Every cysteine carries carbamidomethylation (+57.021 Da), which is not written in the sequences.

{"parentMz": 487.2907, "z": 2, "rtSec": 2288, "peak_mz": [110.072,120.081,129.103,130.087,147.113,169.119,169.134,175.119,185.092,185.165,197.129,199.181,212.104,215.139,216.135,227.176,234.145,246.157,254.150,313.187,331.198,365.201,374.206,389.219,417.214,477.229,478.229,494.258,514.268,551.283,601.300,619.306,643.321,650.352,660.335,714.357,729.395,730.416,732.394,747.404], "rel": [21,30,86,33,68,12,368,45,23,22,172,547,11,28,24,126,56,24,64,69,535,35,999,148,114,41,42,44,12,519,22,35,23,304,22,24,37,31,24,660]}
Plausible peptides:
* LLPVGYPSK | high, 99%
Mods: none; Chemical formula: C47H76N10O12; Theoretical neutral mass: 972.5644 Da; Error: +2.5 ppm; Share of listed intensity explained: 89%; Bond coverage: 7 of 8; Protein match: Iodotyrosine deiodinase 1 (IYD, Q6PHW0); Stretches of unproven order: none
Ion assignments: y1 147.113, y2 234.145, y3 331.198, y4 494.258, y5 551.283, y6 650.352, y7 747.404, y7++ 374.206, b2 227.176, y1-H2O 129.103, y1-NH3 130.087, y2-H2O 216.135, y3-H2O 313.187, y7-H2O 729.395, y7-H2O++ 365.201, a2 199.181, PV-CO internal 169.134, PS internal 185.092, PV internal 197.129, PVG internal 254.150, PVGY internal 417.214, PVGYP internal 514.268, PVGYPS internal 601.300

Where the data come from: Source species: Homo sapiens. Tandem mass spectra were obtained by HCD.